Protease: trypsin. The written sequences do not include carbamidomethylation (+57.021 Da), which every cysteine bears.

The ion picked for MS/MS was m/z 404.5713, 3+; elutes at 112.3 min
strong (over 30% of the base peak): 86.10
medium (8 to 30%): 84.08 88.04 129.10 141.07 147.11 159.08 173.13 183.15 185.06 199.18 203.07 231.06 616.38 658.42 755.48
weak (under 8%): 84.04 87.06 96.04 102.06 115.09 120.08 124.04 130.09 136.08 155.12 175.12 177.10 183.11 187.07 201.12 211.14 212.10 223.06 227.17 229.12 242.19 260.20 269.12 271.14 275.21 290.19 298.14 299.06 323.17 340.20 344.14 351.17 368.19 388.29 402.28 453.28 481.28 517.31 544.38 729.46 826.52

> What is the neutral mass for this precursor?
1210.692 Da, which is the difference m/z − 1.00728 multiplied by 3.

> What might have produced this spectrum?
DDILPNGVIKK
Est. probability: 0.99

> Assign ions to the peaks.
84.08	K-NH3 immonium
86.10	L/I immonium
87.06	N immonium
88.04	a1+
129.10	y1-H2O+
130.09	y1-NH3+
147.11	y1+
183.15	internal-LP-CO
199.18	internal-IL-CO
201.12	internal-DI-CO
203.07	a2+
211.14	internal-LP
212.10	internal-PN
227.17	internal-IL
229.12	internal-DI
231.06	b2+
242.19	internal-IK
269.12	internal-PNG
271.14	internal-NGV
275.21	y2+
344.14	b3+
368.19	internal-PNGV
388.29	y3+
481.28	internal-PNGVI
544.38	y5+
658.42	y6+
755.48	y7+